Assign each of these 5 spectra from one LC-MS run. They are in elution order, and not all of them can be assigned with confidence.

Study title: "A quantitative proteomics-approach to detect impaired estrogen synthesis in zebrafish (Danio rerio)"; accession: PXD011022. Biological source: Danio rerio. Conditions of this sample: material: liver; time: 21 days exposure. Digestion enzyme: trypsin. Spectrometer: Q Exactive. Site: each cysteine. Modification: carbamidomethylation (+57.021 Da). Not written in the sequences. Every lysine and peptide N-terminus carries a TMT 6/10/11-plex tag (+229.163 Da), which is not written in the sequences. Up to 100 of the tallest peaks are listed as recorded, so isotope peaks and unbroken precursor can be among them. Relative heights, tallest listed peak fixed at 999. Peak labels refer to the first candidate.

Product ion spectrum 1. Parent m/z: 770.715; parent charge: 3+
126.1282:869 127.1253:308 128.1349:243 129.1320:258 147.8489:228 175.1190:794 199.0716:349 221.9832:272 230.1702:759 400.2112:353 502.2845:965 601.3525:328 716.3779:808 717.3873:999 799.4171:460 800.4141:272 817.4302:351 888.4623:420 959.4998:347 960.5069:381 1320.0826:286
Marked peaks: y1 175.1190 | y6 717.3873 | b4 502.2845 | b5 601.3525 | b6 716.3779 | b7 817.4302 | b8 888.4623 | b9 959.4998 | b7-H2O 799.4171 | tag ion 230.1702 | reporter 126.1282 | reporter 127.1253 | reporter 128.1349 | reporter 129.1320 | b7-H2O+i 800.4141 | b9+i 960.5069
Peptide call: GTGGVDTAAVGDTFDISNLDR
Certainty: good
Monoisotopic mass: 2309.1338 Da
Residues whose order the peaks leave open: G1-G4, V10-D15, I16-D20

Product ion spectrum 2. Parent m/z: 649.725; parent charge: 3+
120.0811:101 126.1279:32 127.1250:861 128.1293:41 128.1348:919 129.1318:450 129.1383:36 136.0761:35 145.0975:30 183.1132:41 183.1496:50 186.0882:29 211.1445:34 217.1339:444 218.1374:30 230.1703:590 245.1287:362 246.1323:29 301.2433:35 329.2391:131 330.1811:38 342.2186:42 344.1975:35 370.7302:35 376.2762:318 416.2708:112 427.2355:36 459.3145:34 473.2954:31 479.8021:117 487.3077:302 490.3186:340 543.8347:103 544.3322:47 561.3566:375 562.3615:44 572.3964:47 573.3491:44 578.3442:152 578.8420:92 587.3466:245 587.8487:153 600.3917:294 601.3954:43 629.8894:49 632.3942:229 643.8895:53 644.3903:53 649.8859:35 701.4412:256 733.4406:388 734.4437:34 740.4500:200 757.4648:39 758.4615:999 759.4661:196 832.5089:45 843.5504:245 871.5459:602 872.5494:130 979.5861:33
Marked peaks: y1 376.2762 | y2 490.3186 | y3 561.3566 | y4 632.3942 | y5 733.4406 | y6 832.5089 | y7 979.5861 | b1 329.2391 | b2 416.2708 | b3 487.3077 | b4 600.3917 | b5 701.4412 | b6 758.4615 | b7 871.5459 | y2-NH3 473.2954 | b6-H2O 740.4500 | a1 301.2433 | a3 459.3145 | a4 572.3964 | a7 843.5504 | internal LP-CO 183.1496 | internal AN 186.0882 | internal LP 211.1445 | internal PF-CO 217.1339 | internal PF 245.1287 | internal PFV 344.1975 | imm(F) 120.0811 | tag ion 230.1703 | reporter 126.1279 | reporter 127.1250 | reporter 128.1293 | reporter 128.1348 | reporter 129.1318 | reporter 129.1383 | internal PF-CO+i 218.1374 | internal PF+i 246.1323 | y3+i 562.3615 | b4+i 601.3954 | y5+i 734.4437 | b6+i 759.4661 | b7+i 872.5494
Peptide call: VSALTGLPFVTAANK
Certainty: firm
Monoisotopic mass: 1946.1606 Da
Protein match: Fumarate hydratase, mitochondrial (fh, Q7SX99)
Residues whose order the peaks leave open: none

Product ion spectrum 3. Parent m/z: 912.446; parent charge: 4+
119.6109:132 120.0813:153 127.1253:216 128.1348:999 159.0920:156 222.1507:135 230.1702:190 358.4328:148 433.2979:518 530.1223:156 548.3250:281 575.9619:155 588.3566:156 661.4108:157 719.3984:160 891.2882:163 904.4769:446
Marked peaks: y2 433.2979 | y3 548.3250 | y4 661.4108 | b4 588.3566 | b5 719.3984 | b7 904.4769 | imm(F) 120.0813 | imm(W) 159.0920 | tag ion 230.1702 | reporter 127.1253 | reporter 128.1348
Peptide call: GTLSMANAGPNTNGSQFFICTADTNWLDGK
Certainty: tentative

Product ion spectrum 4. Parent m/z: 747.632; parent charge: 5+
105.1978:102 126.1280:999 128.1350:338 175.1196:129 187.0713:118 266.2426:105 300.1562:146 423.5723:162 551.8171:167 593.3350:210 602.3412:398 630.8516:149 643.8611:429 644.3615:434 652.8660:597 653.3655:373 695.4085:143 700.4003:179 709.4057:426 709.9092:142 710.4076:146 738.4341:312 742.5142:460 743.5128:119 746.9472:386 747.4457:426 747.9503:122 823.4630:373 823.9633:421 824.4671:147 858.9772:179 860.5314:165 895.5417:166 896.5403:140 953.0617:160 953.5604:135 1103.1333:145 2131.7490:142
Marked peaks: y1 175.1196 | y4 742.5142 | y14²⁺ 895.5417 | y15²⁺ 953.0617 | b7²⁺ 551.8171 | b8²⁺ 602.3412 | b9²⁺ 652.8660 | b10²⁺ 709.4057 | b12²⁺ 823.4630 | b13²⁺ 858.9772 | y11-NH3²⁺ 738.4341 | b8-H2O²⁺ 593.3350 | b9-H2O²⁺ 643.8611 | b10-H2O²⁺ 700.4003 | internal EG 187.0713 | internal LDA 300.1562 | reporter 126.1280 | reporter 128.1350 | b9-H2O²⁺+i 644.3615 | b9²⁺+i 653.3655 | b10²⁺+i 709.9092 | b10²⁺+2i 710.4076 | y4+i 743.5128 | b12²⁺+i 823.9633 | b12²⁺+2i 824.4671 | y15²⁺+i 953.5604
Peptide call: KEGNASGTTLLDALDAILPPSRPTDKPLR
Certainty: good
Monoisotopic mass: 3733.1347 Da
Protein match: Elongation factor 1-alpha (eef1a, Q92005)
Residues whose order the peaks leave open: K1-G7, L11-D12, A16-D25, K26-L28

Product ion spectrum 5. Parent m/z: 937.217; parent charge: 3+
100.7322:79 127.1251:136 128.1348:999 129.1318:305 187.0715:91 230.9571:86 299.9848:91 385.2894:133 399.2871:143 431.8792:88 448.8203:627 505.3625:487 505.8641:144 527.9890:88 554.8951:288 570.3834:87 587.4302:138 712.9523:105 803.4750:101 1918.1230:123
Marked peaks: b1 587.4302 | b3²⁺ 399.2871 | b4²⁺ 448.8203 | b5²⁺ 505.3625 | b6²⁺ 554.8951 | internal GE 187.0715 | reporter 127.1251 | reporter 128.1348 | reporter 129.1318 | b5²⁺+i 505.8641
Peptide call: KPLVIVAEDVDGEALSTLVLNR
Certainty: tentative